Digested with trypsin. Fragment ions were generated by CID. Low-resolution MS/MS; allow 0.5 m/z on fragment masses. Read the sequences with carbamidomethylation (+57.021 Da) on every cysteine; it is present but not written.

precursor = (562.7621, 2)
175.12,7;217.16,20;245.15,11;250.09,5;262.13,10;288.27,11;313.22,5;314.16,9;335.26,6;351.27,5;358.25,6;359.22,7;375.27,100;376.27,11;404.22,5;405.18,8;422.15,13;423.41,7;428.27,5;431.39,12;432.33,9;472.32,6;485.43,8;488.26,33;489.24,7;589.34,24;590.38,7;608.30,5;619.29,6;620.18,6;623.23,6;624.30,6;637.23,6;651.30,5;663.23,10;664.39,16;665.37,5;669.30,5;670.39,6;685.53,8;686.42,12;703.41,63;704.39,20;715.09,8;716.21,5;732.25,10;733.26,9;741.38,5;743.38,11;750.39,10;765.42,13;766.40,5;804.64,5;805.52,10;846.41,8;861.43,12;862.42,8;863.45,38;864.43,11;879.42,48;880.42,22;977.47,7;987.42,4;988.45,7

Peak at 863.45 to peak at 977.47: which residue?
That is a gap of 114.02, so it matches asparagine (N) (residue mass 114.04).

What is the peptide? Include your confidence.
- M(ox)NCNTISLR - confident

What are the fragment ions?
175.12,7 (y1);217.16,20 (?);245.15,11 (b2-NH3 or y4++);250.09,5 (?);262.13,10 (b2);288.27,11 (y2);313.22,5 (?);314.16,9 (?);335.26,6 (?);351.27,5 (?);358.25,6 (y3-NH3);359.22,7 (?);375.27,100 (y3);376.27,11 (y3 13C);404.22,5 (b3-H2O);405.18,8 (b3-NH3);422.15,13 (b3);423.41,7 (?);428.27,5 (?);431.39,12 (?);432.33,9 (?);472.32,6 (?);485.43,8 (?);488.26,33 (y4);489.24,7 (?);589.34,24 (y5);590.38,7 (y5 13C);608.30,5 (?);619.29,6 (b5-H2O);620.18,6 (b5-NH3);623.23,6 (?);624.30,6 (?);637.23,6 (b5);651.30,5 (?);663.23,10 (?);664.39,16 (?);665.37,5 (?);669.30,5 (?);670.39,6 (?);685.53,8 (?);686.42,12 (y6-NH3);703.41,63 (y6);704.39,20 (y6 13C);715.09,8 (?);716.21,5 (?);732.25,10 (b6-H2O);733.26,9 (?);741.38,5 (?);743.38,11 (?);750.39,10 (b6);765.42,13 (?);766.40,5 (?);804.64,5 (?);805.52,10 (?);846.41,8 (y7-NH3);861.43,12 (?);862.42,8 (?);863.45,38 (y7);864.43,11 (y7 13C);879.42,48 (?);880.42,22 (?);977.47,7 (y8);987.42,4 (?);988.45,7 (?)

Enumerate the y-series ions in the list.
y1, y2, y3, y4, y5, y6, y7 and y8.